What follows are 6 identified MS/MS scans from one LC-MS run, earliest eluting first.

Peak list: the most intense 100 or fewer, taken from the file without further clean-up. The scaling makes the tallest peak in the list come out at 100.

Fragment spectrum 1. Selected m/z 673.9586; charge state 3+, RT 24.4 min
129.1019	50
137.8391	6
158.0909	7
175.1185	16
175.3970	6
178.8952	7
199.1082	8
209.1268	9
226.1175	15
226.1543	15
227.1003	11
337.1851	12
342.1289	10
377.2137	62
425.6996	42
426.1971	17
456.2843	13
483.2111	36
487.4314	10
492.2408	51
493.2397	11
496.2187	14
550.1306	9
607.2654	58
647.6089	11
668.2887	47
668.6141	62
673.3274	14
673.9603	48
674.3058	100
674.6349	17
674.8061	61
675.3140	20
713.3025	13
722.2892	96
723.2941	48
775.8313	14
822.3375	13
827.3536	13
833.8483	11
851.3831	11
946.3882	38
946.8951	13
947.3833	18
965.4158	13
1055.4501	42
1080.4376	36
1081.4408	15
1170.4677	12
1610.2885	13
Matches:
1. KPEDNENLDDKDDDTTR [0.99]
Mods: none | Calculated monoisotopic mass: 2018.8665 Da | From protein: AT-rich interactive domain-containing protein 4B (ARID4B, Q4LE39) | Position in protein: 493-509 | Taxon: Homo sapiens | Order taken from the database: E3-D4, N5-E6
Peaks accounted for:
- 175.1185: y1
- 377.2137: y3
- 492.2408: y4
- 607.2654: y5
- 722.2892: y6
- 425.6996: y7++
- 965.4158: y8
- 483.2111: y8++
- 1080.4376: y9
- 775.8313: y13++
- 946.3882: y16++
- 226.1543: b2
- 713.3025: b6
- 827.3536: b7
- 1055.4501: b9
- 1170.4677: b10
- 822.3375: b14++
- 158.0909: y1-NH3
- 209.1268: b2-NH3
- 337.1851: b3-H2O
- 227.1003: b4-NH3++
- 668.2887: prec-NH3+++
- 673.9603: prec+++
- 342.1289: int. PED
- 426.1971: y7++ isotope
- 493.2397: y4 isotope
- 723.2941: y6 isotope
- 946.8951: y16++ isotope
- 1081.4408: y9 isotope

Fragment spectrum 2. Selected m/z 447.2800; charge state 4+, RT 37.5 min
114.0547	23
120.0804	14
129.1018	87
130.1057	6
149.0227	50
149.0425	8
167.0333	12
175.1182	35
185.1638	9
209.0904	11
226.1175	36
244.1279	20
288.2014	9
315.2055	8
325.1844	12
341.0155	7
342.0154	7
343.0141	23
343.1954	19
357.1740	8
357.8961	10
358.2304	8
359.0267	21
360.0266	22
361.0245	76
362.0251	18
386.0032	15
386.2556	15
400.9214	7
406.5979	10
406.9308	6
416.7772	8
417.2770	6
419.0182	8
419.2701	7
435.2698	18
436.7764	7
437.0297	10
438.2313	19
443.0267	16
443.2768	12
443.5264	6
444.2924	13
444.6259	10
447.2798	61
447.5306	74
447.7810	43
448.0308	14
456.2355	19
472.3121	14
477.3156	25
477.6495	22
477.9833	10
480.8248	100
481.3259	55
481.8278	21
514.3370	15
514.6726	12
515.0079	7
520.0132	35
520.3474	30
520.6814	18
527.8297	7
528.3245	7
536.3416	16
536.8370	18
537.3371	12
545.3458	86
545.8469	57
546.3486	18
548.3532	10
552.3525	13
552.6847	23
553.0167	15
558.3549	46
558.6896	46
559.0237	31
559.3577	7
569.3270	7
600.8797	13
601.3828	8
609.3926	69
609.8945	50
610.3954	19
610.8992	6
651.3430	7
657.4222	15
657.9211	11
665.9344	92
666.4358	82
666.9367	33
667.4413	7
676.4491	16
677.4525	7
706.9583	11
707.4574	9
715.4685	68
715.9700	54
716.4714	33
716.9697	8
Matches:
1. [Acetyl]-ADKVLKEKRKLFIR [0.99]
Mods: acetylation on the N-terminus | Calculated monoisotopic mass: 1785.0989 Da | From protein: Caspase-1 (CASP1, P29466) | Position in protein: 2-15 | Taxon: Homo sapiens | Order taken from the database: none
Peaks accounted for:
- 175.1182: y1
- 288.2014: y2
- 435.2698: y3
- 548.3532: y4
- 676.4491: y5
- 416.7772: y6++
- 480.8248: y7++
- 545.3458: y8++
- 609.3926: y9++
- 406.5979: y9+++
- 665.9344: y10++
- 444.2924: y10+++
- 715.4685: y11++
- 477.3156: y11+++
- 520.0132: y12+++
- 558.3549: y13+++
- 419.0182: y13++++
- 114.0547: b1
- 357.1740: b3
- 569.3270: b5
- 472.3121: y7-NH3++
- 536.3416: y8-H2O++
- 536.8370: y8-NH3++
- 600.8797: y9-NH3++
- 657.4222: y10-NH3++
- 706.9583: y11-NH3++
- 438.2313: b4-H2O
- 443.0267: prec-NH3++++
- 447.2798: prec++++
- 244.1279: int. DK
- 343.1954: int. DKV
- 120.0804: F immonium
- 406.9308: y9+++ isotope
- 417.2770: y6++ isotope
- 419.2701: y13++++ isotope
- 443.2768: prec-NH3++++ isotope
- 443.5264: prec-NH3++++ 2nd isotope
- 444.6259: y10+++ isotope
- 447.5306: prec++++ isotope
- 447.7810: prec++++ 2nd isotope
- 448.0308: prec++++ 3rd isotope
- 477.6495: y11+++ isotope
- 477.9833: y11+++ 2nd isotope
- 481.3259: y7++ isotope
- 481.8278: y7++ 2nd isotope
- 520.3474: y12+++ isotope
- 520.6814: y12+++ 2nd isotope
- 537.3371: y8-NH3++ isotope
- 545.8469: y8++ isotope
- 546.3486: y8++ 2nd isotope
- 558.6896: y13+++ isotope
- 559.0237: y13+++ 2nd isotope
- 559.3577: y13+++ 3rd isotope
- 601.3828: y9-NH3++ isotope
- 609.8945: y9++ isotope
- 610.3954: y9++ 2nd isotope
- 610.8992: y9++ 3rd isotope
- 657.9211: y10-NH3++ isotope
- 666.4358: y10++ isotope
- 666.9367: y10++ 2nd isotope
- 667.4413: y10++ 3rd isotope
- 677.4525: y5 isotope
- 707.4574: y11-NH3++ isotope
- 715.9700: y11++ isotope
- 716.4714: y11++ 2nd isotope
- 716.9697: y11++ 3rd isotope

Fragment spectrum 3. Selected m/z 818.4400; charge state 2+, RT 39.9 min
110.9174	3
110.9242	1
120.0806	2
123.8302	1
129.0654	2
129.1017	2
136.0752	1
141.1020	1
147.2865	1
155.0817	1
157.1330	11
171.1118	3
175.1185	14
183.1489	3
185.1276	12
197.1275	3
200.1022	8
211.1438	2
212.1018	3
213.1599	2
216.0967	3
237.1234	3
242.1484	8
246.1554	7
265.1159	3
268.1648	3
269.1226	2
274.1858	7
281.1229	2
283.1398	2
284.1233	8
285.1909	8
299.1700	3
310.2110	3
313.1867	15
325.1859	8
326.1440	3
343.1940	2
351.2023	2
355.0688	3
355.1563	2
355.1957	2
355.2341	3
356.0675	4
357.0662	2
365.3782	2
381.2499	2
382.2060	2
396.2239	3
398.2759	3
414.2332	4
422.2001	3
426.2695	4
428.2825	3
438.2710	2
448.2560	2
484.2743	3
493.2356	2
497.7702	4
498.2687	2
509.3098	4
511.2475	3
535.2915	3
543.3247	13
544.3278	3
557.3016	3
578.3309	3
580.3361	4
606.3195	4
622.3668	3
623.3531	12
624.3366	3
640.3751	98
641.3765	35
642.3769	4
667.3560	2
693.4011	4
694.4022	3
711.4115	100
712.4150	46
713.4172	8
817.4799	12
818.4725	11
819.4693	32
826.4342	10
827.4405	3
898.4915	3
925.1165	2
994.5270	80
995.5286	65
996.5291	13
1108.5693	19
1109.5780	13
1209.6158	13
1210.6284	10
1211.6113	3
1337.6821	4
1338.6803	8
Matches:
1. ALIGATNPADAPPGTIR picked at isotope +1 [0.90]
Mods: none | Calculated monoisotopic mass: 1633.8788 Da | From protein: Nucleoside diphosphate kinase 3 (NME3, Q13232) | Position in protein: 106-122 | Taxon: Homo sapiens | Order taken from the database: A1-L2, P8-A9, P13-I16
Peaks accounted for:
- 175.1185: y1
- 543.3247: y5
- 640.3751: y6
- 711.4115: y7
- 826.4342: y8
- 994.5270: y10
- 497.7702: y10++
- 1108.5693: y11
- 1209.6158: y12
- 1337.6821: y14
- 185.1276: b2
- 355.2341: b4
- 426.2695: b5
- 622.3668: y6-H2O
- 693.4011: y7-H2O
- 509.3098: b6-H2O
- 623.3531: b7-H2O
- 624.3366: b7-NH3
- 157.1330: a2
- 398.2759: a5
- 129.0654: int. GA
- 155.0817: int. PG
- 171.1118: int. IG
- 212.1018: int. NP
- 216.0967: int. TN
- 242.1484: int. IGA
- 283.1398: int. NPA
- 284.1233: int. PAD
- 343.1940: int. IGAT
- 498.2687: y10++ isotope
- 544.3278: y5 isotope
- 641.3765: y6 isotope
- 642.3769: y6 2nd isotope
- 694.4022: y7-H2O isotope
- 712.4150: y7 isotope
- 713.4172: y7 2nd isotope
- 827.4405: y8 isotope
- 995.5286: y10 isotope
- 996.5291: y10 2nd isotope
- 1109.5780: y11 isotope
- 1210.6284: y12 isotope
- 1338.6803: y14 isotope

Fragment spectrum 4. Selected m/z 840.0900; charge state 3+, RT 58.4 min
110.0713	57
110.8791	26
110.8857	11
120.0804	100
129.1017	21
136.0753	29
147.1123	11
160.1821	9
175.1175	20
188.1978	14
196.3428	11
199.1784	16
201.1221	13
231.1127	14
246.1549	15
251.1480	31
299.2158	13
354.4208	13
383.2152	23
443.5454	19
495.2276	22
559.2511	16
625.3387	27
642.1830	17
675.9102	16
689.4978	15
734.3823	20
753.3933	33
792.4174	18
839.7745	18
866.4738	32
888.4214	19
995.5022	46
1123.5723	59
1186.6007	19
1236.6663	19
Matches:
1. HLNYTEFTQFLQELQLEHAR picked at isotope +1 [0.90]
Mods: none | Calculated monoisotopic mass: 2516.2448 Da | From protein: Electrogenic aspartate/glutamate antiporter SLC25A12, mitochondrial (SLC25A12, O75746) | Position in protein: 144-163 | Taxon: Homo sapiens | Order taken from the database: H1-L2, N3-Y4, T5-F10, Q12-E13, L16-E17
Peaks accounted for:
- 175.1175: y1
- 246.1549: y2
- 383.2152: y3
- 625.3387: y5
- 753.3933: y6
- 866.4738: y7
- 1123.5723: y9
- 1236.6663: y10
- 995.5022: y16++
- 251.1480: b2
- 495.2276: y4-NH3
- 559.2511: b9-NH3++
- 110.0713: H immonium
- 120.0804: F immonium
- 136.0753: Y immonium

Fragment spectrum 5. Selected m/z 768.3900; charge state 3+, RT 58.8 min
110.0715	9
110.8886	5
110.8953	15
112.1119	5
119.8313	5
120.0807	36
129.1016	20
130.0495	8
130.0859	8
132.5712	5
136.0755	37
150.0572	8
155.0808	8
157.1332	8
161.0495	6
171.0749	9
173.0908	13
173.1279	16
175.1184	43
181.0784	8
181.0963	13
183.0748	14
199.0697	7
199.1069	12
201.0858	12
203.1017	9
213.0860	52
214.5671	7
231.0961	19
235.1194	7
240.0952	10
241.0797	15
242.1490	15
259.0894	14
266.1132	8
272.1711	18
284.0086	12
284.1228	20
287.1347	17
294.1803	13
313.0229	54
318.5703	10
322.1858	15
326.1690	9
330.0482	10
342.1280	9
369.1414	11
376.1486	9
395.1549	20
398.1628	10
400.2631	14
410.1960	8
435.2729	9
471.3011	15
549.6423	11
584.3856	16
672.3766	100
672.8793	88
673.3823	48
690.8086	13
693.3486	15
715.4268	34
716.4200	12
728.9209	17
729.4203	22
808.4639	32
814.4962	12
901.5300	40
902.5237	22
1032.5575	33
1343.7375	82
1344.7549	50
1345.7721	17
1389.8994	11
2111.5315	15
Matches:
1. EATEEQ[Deamidated]SALPTLMSVMLAKPR [0.85]
2. EATEEQSALPTLMSVMLAKPR picked at isotope +1 [0.15]
Deamidation and a 13C precursor both add about 1 Da.
Mods: deamidation on Q6 | Calculated monoisotopic mass: 2302.1549 Da | From protein: Serine/threonine-protein kinase tousled-like 2 (TLK2, Q86UE8) | Position in protein: 138-158 | Taxon: Homo sapiens | Order taken from the database: E1-A2, T3-A8, P10-L12
Peaks accounted for, taking the likeliest candidate:
- 175.1184: y1
- 272.1711: y2
- 400.2631: y3
- 471.3011: y4
- 584.3856: y5
- 715.4268: y6
- 814.4962: y7
- 901.5300: y8
- 1032.5575: y9
- 1343.7375: y12
- 672.3766: y12++
- 728.9209: y13++
- 201.0858: b2
- 183.0748: b2-H2O
- 284.1228: b3-H2O
- 173.0908: a2
- 672.8793: y12++ isotope
- 673.3823: y12++ 2nd isotope
- 729.4203: y13++ isotope

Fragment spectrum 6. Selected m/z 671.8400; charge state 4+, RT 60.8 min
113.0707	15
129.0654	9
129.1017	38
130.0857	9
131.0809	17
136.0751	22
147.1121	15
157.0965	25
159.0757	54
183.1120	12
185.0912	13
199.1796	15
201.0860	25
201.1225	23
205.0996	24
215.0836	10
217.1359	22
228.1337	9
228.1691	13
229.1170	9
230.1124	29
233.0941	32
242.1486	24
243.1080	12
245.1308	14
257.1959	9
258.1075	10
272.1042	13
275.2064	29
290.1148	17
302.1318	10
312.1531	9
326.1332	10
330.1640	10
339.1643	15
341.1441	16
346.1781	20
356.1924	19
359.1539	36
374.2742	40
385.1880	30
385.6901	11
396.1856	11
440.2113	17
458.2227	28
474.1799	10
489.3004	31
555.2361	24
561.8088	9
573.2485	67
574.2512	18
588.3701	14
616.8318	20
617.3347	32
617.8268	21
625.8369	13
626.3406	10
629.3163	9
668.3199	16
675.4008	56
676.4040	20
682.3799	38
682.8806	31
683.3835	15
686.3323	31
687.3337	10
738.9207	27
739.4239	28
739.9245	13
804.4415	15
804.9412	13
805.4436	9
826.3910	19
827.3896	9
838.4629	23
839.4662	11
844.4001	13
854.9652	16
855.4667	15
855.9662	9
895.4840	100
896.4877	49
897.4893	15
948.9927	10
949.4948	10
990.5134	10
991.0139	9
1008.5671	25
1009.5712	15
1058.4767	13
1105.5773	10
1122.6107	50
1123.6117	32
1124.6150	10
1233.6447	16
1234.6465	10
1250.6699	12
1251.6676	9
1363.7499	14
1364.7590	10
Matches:
1. TGAEVDITGMTMLLQNLGYSVDVKK picked at isotope +1 [0.90]
Mods: none | Calculated monoisotopic mass: 2682.3608 Da | From protein: Caspase-1 (CASP1, P29466) | Position in protein: 180-204 | Taxon: Homo sapiens | Order taken from the database: T1-G2
Peaks accounted for:
- 147.1121: y1
- 275.2064: y2
- 374.2742: y3
- 489.3004: y4
- 588.3701: y5
- 675.4008: y6
- 838.4629: y7
- 895.4840: y8
- 1008.5671: y9
- 1122.6107: y10
- 561.8088: y10++
- 1250.6699: y11
- 625.8369: y11++
- 1363.7499: y12
- 682.3799: y12++
- 738.9207: y13++
- 804.4415: y14++
- 854.9652: y15++
- 948.9927: y17++
- 159.0757: b2
- 230.1124: b3
- 359.1539: b4
- 458.2227: b5
- 573.2485: b6
- 686.3323: b7
- 844.4001: b9
- 129.1017: y1-H2O
- 130.0857: y1-NH3
- 257.1959: y2-H2O
- 1105.5773: y10-NH3
- 1233.6447: y11-NH3
- 616.8318: y11-H2O++
- 990.5134: y18-H2O++
- 341.1441: b4-H2O
- 440.2113: b5-H2O
- 555.2361: b6-H2O
- 668.3199: b7-H2O
- 826.3910: b9-H2O
- 1058.4767: b11-H2O
- 131.0809: a2
- 129.0654: int. GA
- 201.0860: int. AE
- 201.1225: int. EV-CO
- 205.0996: int. MT-CO
- 215.0836: int. MT-H2O
- 217.1359: int. ML-CO
- 228.1337: int. NL
- 228.1691: int. VK
- 229.1170: int. EV
- 233.0941: int. MT
- 242.1486: int. LQ
- 243.1080: int. QN
- 245.1308: int. ML
- 258.1075: int. GAE
- 272.1042: int. TGM-H2O
- 290.1148: int. TGM
- 302.1318: int. SVD
- 312.1531: int. DIT-H2O
- 330.1640: int. DIT
- 346.1781: int. TML
- 356.1924: int. LQN
- 136.0751: Y immonium
- 574.2512: b6 isotope
- 617.3347: y11-H2O++ isotope
- 626.3406: y11++ isotope
- 676.4040: y6 isotope
- 682.8806: y12++ isotope
- 683.3835: y12++ 2nd isotope
- 687.3337: b7 isotope
- 739.4239: y13++ isotope
- 739.9245: y13++ 2nd isotope
- 804.9412: y14++ isotope
- 805.4436: y14++ 2nd isotope
- 827.3896: b9-H2O isotope
- 839.4662: y7 isotope
- 855.4667: y15++ isotope
- 855.9662: y15++ 2nd isotope
- 896.4877: y8 isotope
- 897.4893: y8 2nd isotope
- 949.4948: y17++ isotope
- 991.0139: y18-H2O++ isotope
- 1009.5712: y9 isotope
- 1123.6117: y10 isotope
- 1124.6150: y10 2nd isotope
- 1234.6465: y11-NH3 isotope
- 1251.6676: y11 isotope
- 1364.7590: y12 isotope

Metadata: organism=Homo sapiens. The digestion used trypsin. Fragmentation | HCD.